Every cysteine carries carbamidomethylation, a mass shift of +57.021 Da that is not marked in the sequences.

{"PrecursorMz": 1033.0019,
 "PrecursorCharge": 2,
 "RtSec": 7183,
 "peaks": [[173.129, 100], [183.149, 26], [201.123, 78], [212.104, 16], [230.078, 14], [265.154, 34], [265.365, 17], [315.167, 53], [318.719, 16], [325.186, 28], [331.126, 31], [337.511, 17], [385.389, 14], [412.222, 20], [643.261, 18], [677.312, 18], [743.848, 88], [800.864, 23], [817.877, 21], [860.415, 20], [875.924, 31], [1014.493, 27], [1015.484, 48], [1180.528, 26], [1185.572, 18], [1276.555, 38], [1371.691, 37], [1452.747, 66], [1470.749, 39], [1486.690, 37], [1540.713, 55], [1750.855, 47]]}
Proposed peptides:
1. SINPLGGFVHYGEVTNDFV 0.90
Modifications: none; Elemental formula: C95H137N23O29; Monoisotopic mass: 2063.9953 Da; Bonds covered: 8 of 18; Taxon: Cricetulus griseus; Termini: one end was not made by the enzyme; Order not shown by the fragments: S1-I2, G6-V9, H10-E13, T15-D17, F18-V19
Peak labels:
173.129 → a_2
201.123 → b_2
212.104 → NP internal
230.078 → ND internal
265.154 → y_2
315.167 → b_3
325.186 → INP internal
331.126 → TND internal
412.222 → b_4
677.312 → y_6-NH3
875.924 → y_16++
1180.528 → y_10
1371.691 → b_13
1452.747 → b_14-H2O
1470.749 → b_14
1540.713 → y_14
1750.855 → y_16

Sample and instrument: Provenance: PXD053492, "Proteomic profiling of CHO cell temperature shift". The sample material stems from Cricetulus griseus. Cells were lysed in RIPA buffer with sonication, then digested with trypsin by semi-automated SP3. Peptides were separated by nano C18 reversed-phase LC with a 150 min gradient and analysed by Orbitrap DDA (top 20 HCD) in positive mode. The proteins underwent trypsin digestion. Data were collected with HCD fragmentation on Orbitrap Eclipse.